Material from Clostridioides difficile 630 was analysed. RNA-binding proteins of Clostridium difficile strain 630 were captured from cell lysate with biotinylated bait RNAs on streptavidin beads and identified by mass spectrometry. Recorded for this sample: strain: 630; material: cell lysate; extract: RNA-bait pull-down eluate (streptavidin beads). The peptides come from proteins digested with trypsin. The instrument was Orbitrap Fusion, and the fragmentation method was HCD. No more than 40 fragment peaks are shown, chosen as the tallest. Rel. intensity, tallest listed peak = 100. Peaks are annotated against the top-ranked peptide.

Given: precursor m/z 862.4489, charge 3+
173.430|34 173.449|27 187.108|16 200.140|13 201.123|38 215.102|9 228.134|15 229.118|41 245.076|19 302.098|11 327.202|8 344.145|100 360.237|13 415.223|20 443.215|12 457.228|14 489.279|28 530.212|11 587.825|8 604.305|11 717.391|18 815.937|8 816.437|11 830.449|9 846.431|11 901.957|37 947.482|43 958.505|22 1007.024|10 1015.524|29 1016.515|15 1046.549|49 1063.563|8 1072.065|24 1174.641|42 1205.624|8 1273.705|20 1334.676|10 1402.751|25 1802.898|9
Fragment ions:
187.108,int(DV-CO)
200.140,int(LN-CO)
201.123,a2
215.102,int(DV)
228.134,int(LN)
229.118,b2
245.076,int(ED)
302.098,int(GDE)
327.202,int(VLN)
344.145,b3
360.237,y3
443.215,b4
457.228,int(EDVL)
489.279,y4
587.825,y10²⁺
604.305,y5
717.391,y6
815.937,y14²⁺
816.437,y14²⁺ 13C
846.431,y7
901.957,y16²⁺
947.482,y8
958.505,y17²⁺
1015.524,y18²⁺
1046.549,y9
1063.563,y19-NH3²⁺
1072.065,y19²⁺
1174.641,y10
1273.705,y11
1402.751,y12
1802.898,y16
Interpretation: VEDVLNIGDEVEVKVTEIDEKGR
Est. probability: 99%
Mods: none
Formula: C110H185N29O42
Theoretical neutral mass: 2584.3232 Da
Precursor error: +0.6 ppm
Matched intensity: 83%
Cleavages seen: 17 of 22
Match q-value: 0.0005
Species: Clostridioides difficile